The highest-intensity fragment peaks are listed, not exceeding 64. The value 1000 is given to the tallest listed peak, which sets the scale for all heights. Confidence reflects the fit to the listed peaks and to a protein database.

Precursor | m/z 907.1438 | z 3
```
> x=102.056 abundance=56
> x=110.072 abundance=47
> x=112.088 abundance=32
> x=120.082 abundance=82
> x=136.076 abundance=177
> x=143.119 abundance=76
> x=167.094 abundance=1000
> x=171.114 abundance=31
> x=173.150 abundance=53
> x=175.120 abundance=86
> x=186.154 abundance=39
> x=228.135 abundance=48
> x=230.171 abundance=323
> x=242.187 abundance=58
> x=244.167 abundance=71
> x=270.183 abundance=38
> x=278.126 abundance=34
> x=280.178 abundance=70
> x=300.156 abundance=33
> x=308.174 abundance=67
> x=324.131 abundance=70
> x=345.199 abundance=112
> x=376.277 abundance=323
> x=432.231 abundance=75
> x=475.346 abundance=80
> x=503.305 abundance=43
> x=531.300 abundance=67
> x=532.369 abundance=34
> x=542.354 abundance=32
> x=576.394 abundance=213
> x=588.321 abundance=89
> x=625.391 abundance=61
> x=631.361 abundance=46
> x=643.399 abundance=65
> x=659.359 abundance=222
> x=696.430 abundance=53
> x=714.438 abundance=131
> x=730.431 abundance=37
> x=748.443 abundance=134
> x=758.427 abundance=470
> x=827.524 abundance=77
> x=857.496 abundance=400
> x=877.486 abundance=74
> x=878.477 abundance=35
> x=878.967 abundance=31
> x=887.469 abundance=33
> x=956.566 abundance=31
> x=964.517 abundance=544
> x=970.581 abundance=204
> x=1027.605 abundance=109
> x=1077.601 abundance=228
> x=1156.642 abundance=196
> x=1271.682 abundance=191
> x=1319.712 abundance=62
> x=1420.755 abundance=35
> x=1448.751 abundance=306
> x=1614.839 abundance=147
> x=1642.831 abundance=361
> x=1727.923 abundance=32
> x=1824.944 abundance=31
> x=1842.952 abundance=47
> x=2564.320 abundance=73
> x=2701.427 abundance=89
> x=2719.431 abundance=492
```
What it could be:
* [TMT6plex]-DSVGAVVLGEYEH[Carbamidomethyl]ISEGDTVK[TMT6plex] (high, 90%)
Modifications: a TMT 6/10/11-plex tag on the N-terminus, carbamidomethylation on H13 and a TMT 6/10/11-plex tag on K21 | Calculated monoisotopic mass: 2718.4118 Da | Intensity explained: 74% | Bond coverage: 19 of 20 | Protein: ATP synthase subunit alpha (atpA, Q0K5M5) | Residues: 69-89 | Taxon: Cupriavidus necator | Neutral mass: 2718.410 Da | Order not shown by the fragments: G17-D18
Annotation: y7 964.517; p 2719.431; b6 758.427; b7 857.496; b13 1642.831; y1 376.277; whole tag 230.171; b12 1448.751; y8 1077.601; b5 659.359; y3 576.394; b8 970.581; b10 1156.642; y9 1271.682; imm Y 136.076; a13 1614.839; y5 748.443; b1 345.199; b9 1027.605; b4 588.321; y2 475.346; int AV-CO 143.119; b2 432.231; y6 877.486; int EH[Carbamidomethyl] 324.131; int H[Carbamidomethyl]I-CO 280.178; b3 531.300; int H[Carbamidomethyl]I 308.174; b11 1319.712; imm E 102.056; int VGA 228.135; b15 1842.952; imm H 110.072; a5 631.361; a3 503.305; int AVV 270.183; y5-H2O 730.431; a12 1420.755; int LGE 300.156; int AV 171.114; b15-H2O 1824.944

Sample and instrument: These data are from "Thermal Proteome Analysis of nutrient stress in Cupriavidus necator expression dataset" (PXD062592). The sample analysed here came from Cupriavidus necator H16. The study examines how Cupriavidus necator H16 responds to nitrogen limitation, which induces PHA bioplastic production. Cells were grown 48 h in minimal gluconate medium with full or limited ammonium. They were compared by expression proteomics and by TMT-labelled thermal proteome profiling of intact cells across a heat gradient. Recorded for this sample: strain: H16; material: cells. The proteins underwent trypsin digestion. The instrument used was Q Exactive. Fragments with a clear isotope pattern were recalculated as singly charged ions.